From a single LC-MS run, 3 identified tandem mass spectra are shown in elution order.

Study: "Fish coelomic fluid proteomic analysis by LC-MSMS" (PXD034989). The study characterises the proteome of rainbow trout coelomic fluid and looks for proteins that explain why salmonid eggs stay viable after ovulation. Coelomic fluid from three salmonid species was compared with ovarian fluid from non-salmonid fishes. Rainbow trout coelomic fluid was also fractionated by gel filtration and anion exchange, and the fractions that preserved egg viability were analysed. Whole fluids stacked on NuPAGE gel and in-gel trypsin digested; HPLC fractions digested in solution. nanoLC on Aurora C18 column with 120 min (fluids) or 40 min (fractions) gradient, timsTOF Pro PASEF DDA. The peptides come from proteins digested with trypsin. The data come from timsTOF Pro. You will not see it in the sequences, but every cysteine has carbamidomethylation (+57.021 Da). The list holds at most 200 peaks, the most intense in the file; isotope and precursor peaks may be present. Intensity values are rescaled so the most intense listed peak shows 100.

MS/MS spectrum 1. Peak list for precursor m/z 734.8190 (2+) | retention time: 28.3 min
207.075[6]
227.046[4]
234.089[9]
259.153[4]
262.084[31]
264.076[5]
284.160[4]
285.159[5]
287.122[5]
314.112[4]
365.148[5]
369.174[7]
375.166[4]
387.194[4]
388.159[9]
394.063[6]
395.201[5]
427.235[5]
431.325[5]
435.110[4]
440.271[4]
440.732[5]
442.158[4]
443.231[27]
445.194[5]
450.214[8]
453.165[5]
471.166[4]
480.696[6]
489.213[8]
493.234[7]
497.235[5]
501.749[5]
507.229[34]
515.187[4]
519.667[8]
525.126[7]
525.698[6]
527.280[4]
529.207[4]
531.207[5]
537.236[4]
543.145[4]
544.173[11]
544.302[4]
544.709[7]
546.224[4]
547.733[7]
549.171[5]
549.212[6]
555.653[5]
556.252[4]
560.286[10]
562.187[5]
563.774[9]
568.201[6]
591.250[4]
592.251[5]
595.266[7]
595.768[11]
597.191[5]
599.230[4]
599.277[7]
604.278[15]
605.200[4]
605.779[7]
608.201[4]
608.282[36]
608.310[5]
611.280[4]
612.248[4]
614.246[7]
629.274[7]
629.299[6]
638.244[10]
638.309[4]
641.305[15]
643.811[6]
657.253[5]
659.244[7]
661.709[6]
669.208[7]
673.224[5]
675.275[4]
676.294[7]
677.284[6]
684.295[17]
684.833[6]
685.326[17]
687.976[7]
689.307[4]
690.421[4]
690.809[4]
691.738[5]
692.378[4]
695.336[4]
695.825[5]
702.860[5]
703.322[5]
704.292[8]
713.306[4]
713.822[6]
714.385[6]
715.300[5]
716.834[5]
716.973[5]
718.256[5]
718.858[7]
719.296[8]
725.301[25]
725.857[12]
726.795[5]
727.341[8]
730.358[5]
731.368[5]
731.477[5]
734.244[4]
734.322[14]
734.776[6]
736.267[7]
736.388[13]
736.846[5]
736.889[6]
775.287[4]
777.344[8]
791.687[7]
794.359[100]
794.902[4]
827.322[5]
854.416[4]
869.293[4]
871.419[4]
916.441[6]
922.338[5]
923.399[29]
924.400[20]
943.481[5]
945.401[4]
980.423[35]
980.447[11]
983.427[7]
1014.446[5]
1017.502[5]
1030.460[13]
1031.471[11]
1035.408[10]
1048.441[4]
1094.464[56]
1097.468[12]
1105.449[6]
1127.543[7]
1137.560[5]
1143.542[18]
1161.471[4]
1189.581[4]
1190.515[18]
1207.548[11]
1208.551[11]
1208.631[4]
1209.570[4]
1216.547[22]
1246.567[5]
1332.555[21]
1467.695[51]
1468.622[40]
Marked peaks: 450.214 (y3 +QM[Oxidation]R) | 507.229 (y4 +G) | 608.282 (y5 +T) | 794.359 (y6 +W) | 923.399 (y7 +E) | 980.423 (y8 +G) | 1094.464 (y9 +N) | 547.733 (y9++) | 1207.548 (y10 +I) | 604.278 (y10++) | 684.295 (y11++ +C) | 262.084 (b2 +TC) | 375.166 (b3 +I) | 489.213 (b4 +N) | 546.224 (b5 +G) | 675.275 (b6 +E) | 591.250 (y5-NH3) | 730.358 (y6-CH4SO) | 777.344 (y6-NH3) | 1030.460 (y9-CH4SO) | 1190.515 (y10-NH3) | 595.266 (y10-H2O++) | 595.768 (y10-NH3++) | 529.207 (b5-NH3) | 234.089 (a2) | 1468.622 (p) | 924.400 (y7 iso1) | 1031.471 (y9-CH4SO iso1) | 1208.551 (y10 iso1)
Likeliest peptide: TCINGEWTGQM[Oxidation]R
Assignment confidence: 0.99
Other candidates: n/a

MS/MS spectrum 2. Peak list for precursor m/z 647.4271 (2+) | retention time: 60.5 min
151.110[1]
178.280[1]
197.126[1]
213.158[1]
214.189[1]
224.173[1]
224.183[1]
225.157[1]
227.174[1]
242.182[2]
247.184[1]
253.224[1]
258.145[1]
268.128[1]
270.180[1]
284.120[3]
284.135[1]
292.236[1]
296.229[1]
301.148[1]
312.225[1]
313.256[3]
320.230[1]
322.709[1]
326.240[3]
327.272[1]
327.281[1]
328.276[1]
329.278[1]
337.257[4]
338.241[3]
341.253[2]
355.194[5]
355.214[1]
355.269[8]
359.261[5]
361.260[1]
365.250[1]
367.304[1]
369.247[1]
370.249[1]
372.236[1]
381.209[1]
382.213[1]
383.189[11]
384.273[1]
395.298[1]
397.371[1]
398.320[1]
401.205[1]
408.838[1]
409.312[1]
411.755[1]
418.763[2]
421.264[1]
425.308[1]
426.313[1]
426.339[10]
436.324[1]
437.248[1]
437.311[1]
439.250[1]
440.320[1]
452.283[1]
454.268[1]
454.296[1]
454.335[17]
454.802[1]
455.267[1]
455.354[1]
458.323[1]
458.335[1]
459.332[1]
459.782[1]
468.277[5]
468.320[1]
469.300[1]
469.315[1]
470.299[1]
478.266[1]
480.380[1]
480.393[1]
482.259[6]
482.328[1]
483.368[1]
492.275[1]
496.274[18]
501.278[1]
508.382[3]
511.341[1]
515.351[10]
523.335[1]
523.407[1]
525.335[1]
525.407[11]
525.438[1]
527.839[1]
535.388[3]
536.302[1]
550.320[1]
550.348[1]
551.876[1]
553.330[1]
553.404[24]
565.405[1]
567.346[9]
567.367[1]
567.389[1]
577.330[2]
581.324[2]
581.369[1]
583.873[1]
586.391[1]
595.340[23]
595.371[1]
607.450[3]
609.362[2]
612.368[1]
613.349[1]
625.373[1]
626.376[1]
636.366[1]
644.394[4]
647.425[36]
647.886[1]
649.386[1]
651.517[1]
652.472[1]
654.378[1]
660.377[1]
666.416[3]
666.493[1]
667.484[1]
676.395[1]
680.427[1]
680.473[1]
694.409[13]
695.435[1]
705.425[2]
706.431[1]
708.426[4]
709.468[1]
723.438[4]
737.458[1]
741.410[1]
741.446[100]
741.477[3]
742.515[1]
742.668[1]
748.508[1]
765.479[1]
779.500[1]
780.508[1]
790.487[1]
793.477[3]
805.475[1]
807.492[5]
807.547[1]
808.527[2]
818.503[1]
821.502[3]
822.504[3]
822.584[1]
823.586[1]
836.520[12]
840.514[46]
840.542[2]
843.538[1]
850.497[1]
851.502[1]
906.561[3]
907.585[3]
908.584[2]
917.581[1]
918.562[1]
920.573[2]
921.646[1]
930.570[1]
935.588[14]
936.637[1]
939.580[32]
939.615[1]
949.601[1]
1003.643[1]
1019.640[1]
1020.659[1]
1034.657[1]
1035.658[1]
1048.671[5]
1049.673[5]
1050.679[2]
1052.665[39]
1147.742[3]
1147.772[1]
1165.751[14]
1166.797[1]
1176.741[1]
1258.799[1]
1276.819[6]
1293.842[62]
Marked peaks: 359.261 (y3 +LVK) | 458.335 (y4 +V) | 515.351 (y5 +G) | 644.394 (y6 +E) | 741.446 (y7 +P) | 840.514 (y8 +V) | 939.580 (y9 +V) | 470.299 (y9++) | 1052.665 (y10 +L) | 1165.751 (y11 +L) | 242.182 (b2 +KL) | 355.269 (b3 +L) | 454.335 (b4 +V) | 553.404 (b5 +V) | 779.500 (b7 +PE) | 836.520 (b8 +G) | 418.763 (b8++) | 935.588 (b9 +V) | 1048.671 (b10 +L) | 1147.742 (b11 +V) | 341.253 (y3-H2O) | 440.320 (y4-H2O) | 723.438 (y7-H2O) | 411.755 (y8-H2O++) | 1034.657 (y10-H2O) | 224.173 (b2-H2O) | 225.157 (b2-NH3) | 337.257 (b3-H2O) | 338.241 (b3-NH3) | 436.324 (b4-H2O) | 437.311 (b4-NH3) | 535.388 (b5-H2O) | 818.503 (b8-H2O) | 917.581 (b9-H2O) | 918.562 (b9-NH3) | 459.782 (b9-NH3++) | 214.189 (a2) | 327.272 (a3) | 426.339 (a4) | 525.407 (a5) | 808.527 (a8) | 647.425 (p++) | 1293.842 (p) | 197.126 (internal VP) | 213.158 (internal LV) | 227.174 (internal LL) | 270.180 (internal GVL) | 284.120 (internal PEG) | 312.225 (internal LVV) | 326.240 (internal LLV) | 369.247 (internal GVLV) | 383.189 (internal VPEG) | 425.308 (internal LLVV) | 496.274 (internal PEGVL) | 595.340 (internal PEGVLV) | 370.249 (internal GVLV iso1) | 426.313 (internal LLVV iso1) | 1035.658 (y10-H2O iso1) | 1049.673 (b10 iso1) | 1050.679 (b10 iso2)
Likeliest peptide: KLLVVPEGVLVK
Assignment confidence: 0.99
Other candidates: n/a

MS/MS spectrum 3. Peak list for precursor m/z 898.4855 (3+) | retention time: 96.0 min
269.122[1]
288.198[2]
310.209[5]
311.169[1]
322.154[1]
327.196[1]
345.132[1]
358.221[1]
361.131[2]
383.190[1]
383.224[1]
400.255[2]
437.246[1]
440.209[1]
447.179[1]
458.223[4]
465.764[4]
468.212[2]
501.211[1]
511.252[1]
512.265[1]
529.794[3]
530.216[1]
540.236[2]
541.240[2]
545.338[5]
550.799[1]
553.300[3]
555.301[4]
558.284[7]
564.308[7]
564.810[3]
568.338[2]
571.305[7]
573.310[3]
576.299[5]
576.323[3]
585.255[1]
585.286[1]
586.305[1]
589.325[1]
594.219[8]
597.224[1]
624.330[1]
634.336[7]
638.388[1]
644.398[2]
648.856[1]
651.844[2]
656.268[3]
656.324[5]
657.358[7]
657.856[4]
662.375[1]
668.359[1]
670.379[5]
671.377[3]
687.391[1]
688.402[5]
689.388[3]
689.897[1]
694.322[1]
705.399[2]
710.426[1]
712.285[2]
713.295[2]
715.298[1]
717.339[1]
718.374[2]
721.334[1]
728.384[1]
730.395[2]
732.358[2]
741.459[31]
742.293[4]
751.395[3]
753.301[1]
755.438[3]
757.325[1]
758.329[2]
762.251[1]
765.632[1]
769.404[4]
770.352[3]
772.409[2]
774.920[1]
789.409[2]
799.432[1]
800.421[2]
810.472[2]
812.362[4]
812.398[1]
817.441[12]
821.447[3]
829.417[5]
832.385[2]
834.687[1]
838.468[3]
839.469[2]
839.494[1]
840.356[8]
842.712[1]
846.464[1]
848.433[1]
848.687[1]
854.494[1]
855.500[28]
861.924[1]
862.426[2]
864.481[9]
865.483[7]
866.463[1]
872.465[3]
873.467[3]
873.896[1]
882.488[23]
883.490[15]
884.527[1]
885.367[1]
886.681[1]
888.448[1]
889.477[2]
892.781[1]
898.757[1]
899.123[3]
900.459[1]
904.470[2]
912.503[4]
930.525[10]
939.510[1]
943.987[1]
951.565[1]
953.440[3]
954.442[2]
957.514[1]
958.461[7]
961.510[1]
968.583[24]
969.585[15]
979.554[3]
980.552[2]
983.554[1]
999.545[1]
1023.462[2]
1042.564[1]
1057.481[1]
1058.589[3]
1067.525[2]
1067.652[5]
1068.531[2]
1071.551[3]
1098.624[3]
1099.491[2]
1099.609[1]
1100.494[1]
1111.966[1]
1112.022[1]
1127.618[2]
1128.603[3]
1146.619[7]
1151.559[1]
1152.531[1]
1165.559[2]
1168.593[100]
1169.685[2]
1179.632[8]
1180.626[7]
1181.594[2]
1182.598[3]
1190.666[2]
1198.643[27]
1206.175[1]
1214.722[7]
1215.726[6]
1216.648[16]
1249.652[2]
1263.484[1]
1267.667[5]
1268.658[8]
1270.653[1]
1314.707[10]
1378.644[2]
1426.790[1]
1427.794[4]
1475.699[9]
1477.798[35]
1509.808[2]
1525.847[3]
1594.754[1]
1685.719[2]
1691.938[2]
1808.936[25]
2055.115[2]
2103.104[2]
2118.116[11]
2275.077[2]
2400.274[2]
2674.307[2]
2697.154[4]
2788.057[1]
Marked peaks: 437.246 (y3 +VYR) | 829.417 (y6 +TQY) | 958.461 (y7 +E) | 1071.551 (y8 +I) | 1168.593 (y9 +P) | 1267.667 (y10 +V) | 634.336 (y10++) | 1477.798 (y12 +PI) | 774.920 (y13++ +A) | 688.402 (b6) | 817.441 (b7 +E) | 930.525 (b8 +I) | 1058.589 (b9 +Q) | 1216.648 (b11 +SA) | 1426.790 (b13 +PI) | 1525.847 (b14 +V) | 812.398 (y6-NH3) | 1151.559 (y9-NH3) | 576.299 (y9-NH3++) | 1249.652 (y10-H2O) | 730.395 (y12-H2O++) | 311.169 (b3-H2O) | 558.284 (b5-NH3) | 670.379 (b6-H2O) | 799.432 (b7-H2O) | 800.421 (b7-NH3) | 912.503 (b8-H2O) | 1127.618 (b10-H2O) | 1128.603 (b10-NH3) | 1198.643 (b11-H2O) | 310.209 (internal PIV) | 458.223 (internal EIQS) | 732.358 (internal PIETQY) | 671.377 (b6-H2O iso1)
Likeliest peptide: QSLVFLEIQSAPIVPIETQYVYR
Assignment confidence: 0.90
Other candidates: n/a
Apparently also in the isolation window: LISQEPTLPSDFM[Oxidation]FVINPVTGVIR (3+, m/z 897.14): 545.338 (y5) | 571.305 (b5) | 668.359 (b6) | 741.459 (y7) | 769.404 (b7) | 855.500 (y8) | 882.488 (b8) | 968.583 (y9) | 1067.652 (y10) | 1181.594 (b11) | 1214.722 (y11) | 1475.699 (b13)